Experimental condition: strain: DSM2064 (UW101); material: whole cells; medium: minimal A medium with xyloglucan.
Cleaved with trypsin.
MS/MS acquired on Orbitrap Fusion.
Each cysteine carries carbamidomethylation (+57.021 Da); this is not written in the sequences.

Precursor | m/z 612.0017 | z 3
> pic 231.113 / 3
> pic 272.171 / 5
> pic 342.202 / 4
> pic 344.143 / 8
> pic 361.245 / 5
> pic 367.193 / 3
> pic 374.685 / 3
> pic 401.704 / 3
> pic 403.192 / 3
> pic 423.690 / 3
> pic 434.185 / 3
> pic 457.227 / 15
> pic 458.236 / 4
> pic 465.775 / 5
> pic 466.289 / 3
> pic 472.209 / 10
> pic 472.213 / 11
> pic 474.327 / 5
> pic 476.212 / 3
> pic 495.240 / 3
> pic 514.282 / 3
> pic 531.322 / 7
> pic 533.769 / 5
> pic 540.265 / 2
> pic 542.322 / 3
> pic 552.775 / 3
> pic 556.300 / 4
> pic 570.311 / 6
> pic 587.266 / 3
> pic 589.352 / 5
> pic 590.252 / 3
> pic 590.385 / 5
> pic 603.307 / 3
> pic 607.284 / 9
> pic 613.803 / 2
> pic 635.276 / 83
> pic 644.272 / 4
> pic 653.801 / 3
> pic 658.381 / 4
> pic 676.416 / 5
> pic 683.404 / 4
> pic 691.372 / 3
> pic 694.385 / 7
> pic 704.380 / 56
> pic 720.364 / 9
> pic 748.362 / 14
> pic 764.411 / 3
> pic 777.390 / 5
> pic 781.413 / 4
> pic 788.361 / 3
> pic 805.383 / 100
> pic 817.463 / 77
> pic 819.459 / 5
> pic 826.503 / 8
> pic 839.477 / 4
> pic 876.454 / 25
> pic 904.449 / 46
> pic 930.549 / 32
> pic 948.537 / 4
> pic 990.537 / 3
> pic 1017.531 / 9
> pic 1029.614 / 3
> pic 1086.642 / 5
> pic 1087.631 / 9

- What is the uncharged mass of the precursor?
  From (m/z − 1.00728) × 3 we get 1832.983 Da.

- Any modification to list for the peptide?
  Negative.

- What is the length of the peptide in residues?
  Peptide length = 16 residues.

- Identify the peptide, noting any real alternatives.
  RDEAYIGVLIDDLITK (confidence 99%)

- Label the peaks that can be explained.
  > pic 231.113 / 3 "n/a"
> pic 272.171 / 5 "n/a"
> pic 342.202 / 4 "internal-LID"
> pic 344.143 / 8 "internal-IDD"
> pic 361.245 / 5 "y3"
> pic 367.193 / 3 "n/a"
> pic 374.685 / 3 "b6(2+)"
> pic 401.704 / 3 "n/a"
> pic 403.192 / 3 "b7(2+)"
> pic 423.690 / 3 "n/a"
> pic 434.185 / 3 "n/a"
> pic 457.227 / 15 "internal-LIDD"
> pic 458.236 / 4 "n/a"
> pic 465.775 / 5 "y8(2+)"
> pic 466.289 / 3 "n/a"
> pic 472.209 / 10 "n/a"
> pic 472.213 / 11 "b4"
> pic 474.327 / 5 "y4"
> pic 476.212 / 3 "n/a"
> pic 495.240 / 3 "n/a"
> pic 514.282 / 3 "n/a"
> pic 531.322 / 7 "n/a"
> pic 533.769 / 5 "n/a"
> pic 540.265 / 2 "n/a"
> pic 542.322 / 3 "n/a"
> pic 552.775 / 3 "n/a"
> pic 556.300 / 4 "n/a"
> pic 570.311 / 6 "n/a"
> pic 587.266 / 3 "n/a"
> pic 589.352 / 5 "y5"
> pic 590.252 / 3 "n/a"
> pic 590.385 / 5 "n/a"
> pic 603.307 / 3 "n/a"
> pic 607.284 / 9 "a5"
> pic 613.803 / 2 "n/a"
> pic 635.276 / 83 "b5"
> pic 644.272 / 4 "n/a"
> pic 653.801 / 3 "n/a"
> pic 658.381 / 4 "n/a"
> pic 676.416 / 5 "n/a"
> pic 683.404 / 4 "n/a"
> pic 691.372 / 3 "n/a"
> pic 694.385 / 7 "n/a"
> pic 704.380 / 56 "y6"
> pic 720.364 / 9 "a6"
> pic 748.362 / 14 "b6"
> pic 764.411 / 3 "n/a"
> pic 777.390 / 5 "a7"
> pic 781.413 / 4 "n/a"
> pic 788.361 / 3 "b7-17"
> pic 805.383 / 100 "b7"
> pic 817.463 / 77 "y7"
> pic 819.459 / 5 "n/a"
> pic 826.503 / 8 "n/a"
> pic 839.477 / 4 "n/a"
> pic 876.454 / 25 "a8"
> pic 904.449 / 46 "b8"
> pic 930.549 / 32 "y8"
> pic 948.537 / 4 "n/a"
> pic 990.537 / 3 "n/a"
> pic 1017.531 / 9 "b9"
> pic 1029.614 / 3 "y9"
> pic 1086.642 / 5 "y10"
> pic 1087.631 / 9 "n/a"

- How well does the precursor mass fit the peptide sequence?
  The calculated value is m/z 612.0034, and the resulting error is -2.8 ppm.